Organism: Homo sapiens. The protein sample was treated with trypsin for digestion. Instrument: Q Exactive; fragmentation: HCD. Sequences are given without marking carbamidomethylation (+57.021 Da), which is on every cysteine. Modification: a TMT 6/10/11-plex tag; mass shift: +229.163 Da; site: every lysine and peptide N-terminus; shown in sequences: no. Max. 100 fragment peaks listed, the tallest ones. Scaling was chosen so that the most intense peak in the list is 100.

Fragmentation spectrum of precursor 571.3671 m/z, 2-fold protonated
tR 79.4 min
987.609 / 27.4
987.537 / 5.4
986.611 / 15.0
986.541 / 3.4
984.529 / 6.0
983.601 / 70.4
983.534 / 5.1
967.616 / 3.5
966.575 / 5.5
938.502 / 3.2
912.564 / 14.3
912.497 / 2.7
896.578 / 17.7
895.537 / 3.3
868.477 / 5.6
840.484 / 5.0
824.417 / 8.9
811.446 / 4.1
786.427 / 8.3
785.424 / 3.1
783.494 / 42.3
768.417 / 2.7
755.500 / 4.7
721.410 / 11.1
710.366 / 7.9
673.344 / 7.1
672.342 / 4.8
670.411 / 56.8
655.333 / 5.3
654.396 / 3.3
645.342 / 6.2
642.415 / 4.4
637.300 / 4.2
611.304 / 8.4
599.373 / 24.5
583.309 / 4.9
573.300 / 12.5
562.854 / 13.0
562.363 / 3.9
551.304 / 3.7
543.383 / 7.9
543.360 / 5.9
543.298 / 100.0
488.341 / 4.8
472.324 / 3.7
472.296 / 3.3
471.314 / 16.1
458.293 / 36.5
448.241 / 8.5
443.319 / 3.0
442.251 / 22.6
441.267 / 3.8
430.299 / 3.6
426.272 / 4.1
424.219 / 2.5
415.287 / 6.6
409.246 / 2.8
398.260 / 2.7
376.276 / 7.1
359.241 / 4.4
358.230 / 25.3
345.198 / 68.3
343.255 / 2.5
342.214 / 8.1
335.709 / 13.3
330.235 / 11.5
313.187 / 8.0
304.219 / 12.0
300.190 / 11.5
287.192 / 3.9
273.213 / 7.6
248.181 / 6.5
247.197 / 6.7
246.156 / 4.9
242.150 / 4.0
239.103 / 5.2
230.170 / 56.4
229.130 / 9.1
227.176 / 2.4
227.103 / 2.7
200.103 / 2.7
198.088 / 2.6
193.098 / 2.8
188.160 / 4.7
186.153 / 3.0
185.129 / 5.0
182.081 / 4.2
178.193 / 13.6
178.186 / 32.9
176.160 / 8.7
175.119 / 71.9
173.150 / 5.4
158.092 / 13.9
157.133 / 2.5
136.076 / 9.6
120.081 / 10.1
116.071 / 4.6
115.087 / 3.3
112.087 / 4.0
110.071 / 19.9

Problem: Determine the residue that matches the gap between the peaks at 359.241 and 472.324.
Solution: The spacing of 113.083 matches leucine or isoleucine (L/I), whose residue mass is 113.084.

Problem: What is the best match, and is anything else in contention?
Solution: QLQALLAR, 99%

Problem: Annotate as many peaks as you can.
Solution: y1 (175.119), y2 (246.156), y3 (359.241), y4 (472.324), y5 (543.360), b1 (358.230), b2 (471.314), b3 (599.373), b4 (670.411), b5 (783.494), b6 (896.578), b7 (967.616), y1-NH3 (158.092), y2-NH3 (229.130), y3-NH3 (342.214), y6-NH3 (654.396), a1 (330.235), a2 (443.319), a4 (642.415), a5 (755.500), parent-H2O^2+ (562.363), parent-NH3^2+ (562.854), internal LQA (313.187), internal LQAL (426.272), immonium R-NH3 (112.087), whole tag (230.170)

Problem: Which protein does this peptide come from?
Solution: Isoform 2 of Synaptopodin (SYNPO, Q8N3V7-2), residues 752 to 759.

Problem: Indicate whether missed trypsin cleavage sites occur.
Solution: No site was missed.

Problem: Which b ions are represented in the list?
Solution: b1, b2, b3, b4, b5, b6 and b7.